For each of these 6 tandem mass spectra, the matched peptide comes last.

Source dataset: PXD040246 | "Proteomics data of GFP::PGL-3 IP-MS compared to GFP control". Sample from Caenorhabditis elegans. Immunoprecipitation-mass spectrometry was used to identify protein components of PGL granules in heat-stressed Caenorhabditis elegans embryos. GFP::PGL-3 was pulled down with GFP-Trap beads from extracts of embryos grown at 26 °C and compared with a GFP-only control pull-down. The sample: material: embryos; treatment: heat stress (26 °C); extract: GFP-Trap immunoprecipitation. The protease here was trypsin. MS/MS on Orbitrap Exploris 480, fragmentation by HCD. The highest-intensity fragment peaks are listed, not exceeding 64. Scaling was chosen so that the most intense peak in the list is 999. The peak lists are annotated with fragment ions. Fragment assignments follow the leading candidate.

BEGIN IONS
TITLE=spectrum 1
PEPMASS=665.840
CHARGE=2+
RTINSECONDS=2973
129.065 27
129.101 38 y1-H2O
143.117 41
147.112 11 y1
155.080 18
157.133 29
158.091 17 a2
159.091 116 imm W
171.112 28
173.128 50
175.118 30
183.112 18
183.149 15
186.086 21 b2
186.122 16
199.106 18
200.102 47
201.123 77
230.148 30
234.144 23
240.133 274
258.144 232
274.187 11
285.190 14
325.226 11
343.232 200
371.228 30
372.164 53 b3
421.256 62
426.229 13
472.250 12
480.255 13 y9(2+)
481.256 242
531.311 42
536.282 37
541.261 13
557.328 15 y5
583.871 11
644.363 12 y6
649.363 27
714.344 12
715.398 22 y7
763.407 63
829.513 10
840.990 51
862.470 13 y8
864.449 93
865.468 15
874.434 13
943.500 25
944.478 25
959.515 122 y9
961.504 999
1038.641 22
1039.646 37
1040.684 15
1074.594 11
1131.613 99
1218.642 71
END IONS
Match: NAWPFASPVDVK 0.90
Source protein: histone acetyltransferase (pcaf-1, Q9N3S7) | Stretches of unproven order: N1-A2, P8-V11

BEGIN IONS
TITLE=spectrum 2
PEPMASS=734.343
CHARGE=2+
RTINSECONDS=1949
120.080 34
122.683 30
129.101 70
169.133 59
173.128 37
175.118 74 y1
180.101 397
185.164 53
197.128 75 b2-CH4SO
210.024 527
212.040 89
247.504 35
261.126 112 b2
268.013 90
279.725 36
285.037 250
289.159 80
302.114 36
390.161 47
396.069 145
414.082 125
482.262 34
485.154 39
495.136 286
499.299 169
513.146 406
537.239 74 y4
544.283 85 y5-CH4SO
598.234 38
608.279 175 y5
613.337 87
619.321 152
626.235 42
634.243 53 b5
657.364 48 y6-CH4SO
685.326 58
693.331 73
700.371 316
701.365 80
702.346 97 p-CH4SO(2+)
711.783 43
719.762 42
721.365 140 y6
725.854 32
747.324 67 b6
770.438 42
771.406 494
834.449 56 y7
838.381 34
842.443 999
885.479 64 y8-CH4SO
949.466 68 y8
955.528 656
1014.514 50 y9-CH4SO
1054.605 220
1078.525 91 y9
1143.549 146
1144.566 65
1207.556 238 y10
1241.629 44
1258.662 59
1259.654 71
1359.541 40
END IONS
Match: LM[Oxidation]EEDLLAM[Oxidation]QSR 0.90
Source protein: Spindle-defective protein 5 (spd-5, P91349) | Stretches of unproven order: L1-M2, M9-S11

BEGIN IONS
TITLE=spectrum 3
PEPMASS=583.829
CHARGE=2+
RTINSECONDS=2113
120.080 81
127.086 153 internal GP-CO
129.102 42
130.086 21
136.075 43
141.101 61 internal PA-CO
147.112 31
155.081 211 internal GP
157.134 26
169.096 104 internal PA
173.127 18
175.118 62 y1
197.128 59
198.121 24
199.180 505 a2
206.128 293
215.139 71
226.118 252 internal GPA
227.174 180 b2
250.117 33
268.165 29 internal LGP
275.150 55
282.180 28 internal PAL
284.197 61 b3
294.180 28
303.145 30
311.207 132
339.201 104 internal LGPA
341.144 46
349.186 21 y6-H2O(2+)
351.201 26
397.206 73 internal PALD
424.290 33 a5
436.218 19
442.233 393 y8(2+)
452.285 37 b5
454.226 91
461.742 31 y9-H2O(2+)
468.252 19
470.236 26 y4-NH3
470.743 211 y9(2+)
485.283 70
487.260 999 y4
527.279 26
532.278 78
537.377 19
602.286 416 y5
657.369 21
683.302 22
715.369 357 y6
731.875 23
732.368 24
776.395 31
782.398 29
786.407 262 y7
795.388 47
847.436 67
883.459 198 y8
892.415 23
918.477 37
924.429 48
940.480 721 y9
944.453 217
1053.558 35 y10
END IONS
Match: LLGPALDPNTR 0.99
Source protein: DNA-directed RNA polymerase subunit beta (rpc-2, Q27492) | Stretches of unproven order: P8-T10

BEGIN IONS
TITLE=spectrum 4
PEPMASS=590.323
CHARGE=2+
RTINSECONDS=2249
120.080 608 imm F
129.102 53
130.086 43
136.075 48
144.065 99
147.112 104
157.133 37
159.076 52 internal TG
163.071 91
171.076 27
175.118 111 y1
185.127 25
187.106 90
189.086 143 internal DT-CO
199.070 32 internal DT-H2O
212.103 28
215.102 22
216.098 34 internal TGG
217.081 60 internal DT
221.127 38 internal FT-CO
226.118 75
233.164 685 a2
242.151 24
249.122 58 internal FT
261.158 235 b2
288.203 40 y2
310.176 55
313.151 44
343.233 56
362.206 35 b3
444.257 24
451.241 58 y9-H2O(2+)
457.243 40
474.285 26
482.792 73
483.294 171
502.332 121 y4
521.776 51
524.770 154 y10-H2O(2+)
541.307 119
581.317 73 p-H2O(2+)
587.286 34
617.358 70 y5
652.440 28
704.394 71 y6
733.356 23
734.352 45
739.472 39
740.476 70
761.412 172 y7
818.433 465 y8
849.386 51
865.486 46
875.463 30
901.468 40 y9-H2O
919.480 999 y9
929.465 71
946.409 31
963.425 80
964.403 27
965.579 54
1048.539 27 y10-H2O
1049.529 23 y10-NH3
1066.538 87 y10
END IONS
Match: LFTGGSDTIIR 0.99
Source protein: WD repeat-containing protein 48 homolog (wdr-48, Q20059) | Stretches of unproven order: T8-I9

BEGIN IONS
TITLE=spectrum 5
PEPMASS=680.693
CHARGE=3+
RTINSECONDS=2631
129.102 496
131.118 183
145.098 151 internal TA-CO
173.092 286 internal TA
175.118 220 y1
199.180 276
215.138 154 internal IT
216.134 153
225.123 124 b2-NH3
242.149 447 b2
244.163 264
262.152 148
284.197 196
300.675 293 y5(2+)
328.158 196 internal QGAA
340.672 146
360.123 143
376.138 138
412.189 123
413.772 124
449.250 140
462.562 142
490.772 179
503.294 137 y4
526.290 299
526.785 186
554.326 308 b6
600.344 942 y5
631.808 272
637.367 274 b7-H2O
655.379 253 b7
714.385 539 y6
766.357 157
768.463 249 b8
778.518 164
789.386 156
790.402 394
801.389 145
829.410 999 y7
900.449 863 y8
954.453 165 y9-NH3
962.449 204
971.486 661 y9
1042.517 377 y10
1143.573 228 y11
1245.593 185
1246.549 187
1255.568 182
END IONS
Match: LQGAAITLETAAADNPTLNR 0.99
Source protein: peptidylprolyl isomerase (cyn-15, Q9U1Q3) | Stretches of unproven order: L1-Q2, G3-I6, T17-N19

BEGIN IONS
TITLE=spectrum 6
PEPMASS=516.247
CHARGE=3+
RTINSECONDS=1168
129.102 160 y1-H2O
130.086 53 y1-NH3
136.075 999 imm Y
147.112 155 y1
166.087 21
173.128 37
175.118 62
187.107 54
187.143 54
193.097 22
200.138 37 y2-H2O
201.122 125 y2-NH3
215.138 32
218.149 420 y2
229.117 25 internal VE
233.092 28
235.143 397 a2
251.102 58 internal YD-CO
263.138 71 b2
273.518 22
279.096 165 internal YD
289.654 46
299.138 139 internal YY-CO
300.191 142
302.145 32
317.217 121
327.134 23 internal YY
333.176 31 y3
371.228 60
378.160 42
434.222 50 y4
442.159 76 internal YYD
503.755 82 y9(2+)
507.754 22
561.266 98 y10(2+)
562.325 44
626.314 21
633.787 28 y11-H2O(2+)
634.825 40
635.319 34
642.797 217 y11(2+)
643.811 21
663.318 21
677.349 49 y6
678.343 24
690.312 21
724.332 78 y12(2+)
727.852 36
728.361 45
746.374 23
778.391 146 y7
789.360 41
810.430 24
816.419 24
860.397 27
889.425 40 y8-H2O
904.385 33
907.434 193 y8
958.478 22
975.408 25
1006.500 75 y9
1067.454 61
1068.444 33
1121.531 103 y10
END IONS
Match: VYYDVETDKTDAK 0.99
Source protein: F-box associated domain-containing protein (CELE_F48A11.4, O17369) | Stretches of unproven order: D8-K9